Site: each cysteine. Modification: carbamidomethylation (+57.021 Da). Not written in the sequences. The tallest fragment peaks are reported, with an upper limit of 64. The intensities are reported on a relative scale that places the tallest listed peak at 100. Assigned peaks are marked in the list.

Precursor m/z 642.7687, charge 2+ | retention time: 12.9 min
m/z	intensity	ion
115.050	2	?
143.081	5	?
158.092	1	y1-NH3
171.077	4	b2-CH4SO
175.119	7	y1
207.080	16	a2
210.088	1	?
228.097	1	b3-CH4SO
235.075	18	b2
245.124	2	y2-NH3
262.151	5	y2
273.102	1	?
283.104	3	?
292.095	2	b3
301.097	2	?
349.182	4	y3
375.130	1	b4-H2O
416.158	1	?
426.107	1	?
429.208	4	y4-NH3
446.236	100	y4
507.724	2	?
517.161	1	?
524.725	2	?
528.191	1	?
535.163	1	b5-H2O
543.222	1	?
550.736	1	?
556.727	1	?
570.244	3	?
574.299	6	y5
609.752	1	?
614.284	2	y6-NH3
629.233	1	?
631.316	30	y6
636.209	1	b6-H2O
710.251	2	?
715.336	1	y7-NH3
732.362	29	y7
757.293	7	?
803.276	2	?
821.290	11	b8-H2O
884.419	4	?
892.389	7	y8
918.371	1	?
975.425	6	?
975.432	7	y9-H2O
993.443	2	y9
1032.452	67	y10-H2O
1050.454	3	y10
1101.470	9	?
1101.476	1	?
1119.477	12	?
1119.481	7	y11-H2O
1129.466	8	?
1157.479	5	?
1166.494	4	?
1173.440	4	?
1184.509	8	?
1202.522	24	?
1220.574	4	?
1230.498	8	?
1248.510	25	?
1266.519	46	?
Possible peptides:
1. M[Oxidation]SGTCTGQPSSR - high
Modified residues: oxidation on M1 | Molecular formula: C47H81N17O21S2 | Precursor mass error: -0.5 ppm | Share of listed intensity explained: 62% | Cleavages seen: 10 of 11 | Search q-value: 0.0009 | Measured neutral mass: 1283.523 Da

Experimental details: The biological material was derived from Homo sapiens. Enzyme: trypsin. Fragmentation by HCD; spectra measured on Q Exactive.